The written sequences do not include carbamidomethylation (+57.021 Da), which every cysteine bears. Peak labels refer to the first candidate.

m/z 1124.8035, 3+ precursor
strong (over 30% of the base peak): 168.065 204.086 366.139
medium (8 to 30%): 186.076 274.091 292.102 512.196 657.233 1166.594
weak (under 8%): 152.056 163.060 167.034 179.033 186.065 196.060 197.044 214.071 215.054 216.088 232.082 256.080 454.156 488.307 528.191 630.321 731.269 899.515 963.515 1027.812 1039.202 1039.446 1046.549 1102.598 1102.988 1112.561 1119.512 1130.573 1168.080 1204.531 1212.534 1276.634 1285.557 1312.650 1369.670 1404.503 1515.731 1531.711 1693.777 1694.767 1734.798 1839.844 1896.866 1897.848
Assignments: no assignments
Call: unidentified

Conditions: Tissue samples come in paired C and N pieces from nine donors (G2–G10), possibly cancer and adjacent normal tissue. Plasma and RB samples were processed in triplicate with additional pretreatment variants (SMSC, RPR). Proteins digested either in solution (ISD) or by protein aggregation capture (PAC); optional plasma pretreatments coded SMSC and RPR; LC-MS/MS proteomics. Peptides were produced with trypsin as the protease. Fragmentation = HCD.